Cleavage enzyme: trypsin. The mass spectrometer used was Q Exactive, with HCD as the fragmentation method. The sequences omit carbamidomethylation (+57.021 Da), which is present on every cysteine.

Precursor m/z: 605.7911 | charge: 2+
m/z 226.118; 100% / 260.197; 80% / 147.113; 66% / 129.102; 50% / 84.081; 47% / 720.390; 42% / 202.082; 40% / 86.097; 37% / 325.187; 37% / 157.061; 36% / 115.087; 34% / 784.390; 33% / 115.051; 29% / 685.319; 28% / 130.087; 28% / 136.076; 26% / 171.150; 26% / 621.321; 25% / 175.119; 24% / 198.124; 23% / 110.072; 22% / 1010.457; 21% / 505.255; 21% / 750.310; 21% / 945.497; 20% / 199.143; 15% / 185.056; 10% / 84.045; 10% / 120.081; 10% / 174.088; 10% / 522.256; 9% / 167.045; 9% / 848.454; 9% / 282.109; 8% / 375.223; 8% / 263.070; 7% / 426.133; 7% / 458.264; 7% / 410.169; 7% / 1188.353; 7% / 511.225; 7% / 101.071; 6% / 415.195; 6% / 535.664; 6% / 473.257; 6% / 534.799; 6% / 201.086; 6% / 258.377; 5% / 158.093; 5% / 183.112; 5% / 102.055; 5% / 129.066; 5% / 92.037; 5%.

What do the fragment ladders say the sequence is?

In neutral form, the 2+ precursor at m/z 605.7911 has a mass of 1209.568 Da.

y-ion series, C-terminus onward, starting at 19.018 (water plus a proton):
y1 147.113: +128.095 = K
y2 260.197: +113.084 = L/I
y3 375.223: +115.026 = D
y4 522.256: +147.033 = M(+15.99)
y5 685.319: +163.063 = Y
y6 784.390: +99.071 = V
What remains between the final y ion and the whole peptide (MH+)? 426.18 = a gap (residues unknown)

Sequence with mass gaps: [426.18 Da]VYM(+15.99)DLK. I and L are not distinguished.

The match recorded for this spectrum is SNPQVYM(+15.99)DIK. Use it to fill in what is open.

426.18 Da is SNPQ, whose residues add up to 426.186.
The whole peptide comes to 1209.570 Da, against 1209.568 measured.

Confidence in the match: confident, 99%
Assigned peaks: 147.11 = y1; 260.20 = y2; 375.22 = y3; 522.26 = y4; 685.32 = y5; 784.39 = y6; 505.26 = y8^2; 202.08 = b2; 129.10 = y1-18; 130.09 = y1-17; 621.32 = y5-64; 720.39 = y6-64; 848.45 = y7-64; 945.50 = y8-64; 473.26 = y8-64^2; 185.06 = b2-17; 282.11 = b3-17; 410.17 = b4-17; 174.09 = a2; 325.19 = int(PQV); 426.13 = int(YM(+15.99)D); 750.31 = int(PQVYM(+15.99)D); 84.05 = immonium Q-17; 84.08 = immonium K-17; 86.10 = immonium L/I; 101.07 = immonium Q; 136.08 = immonium Y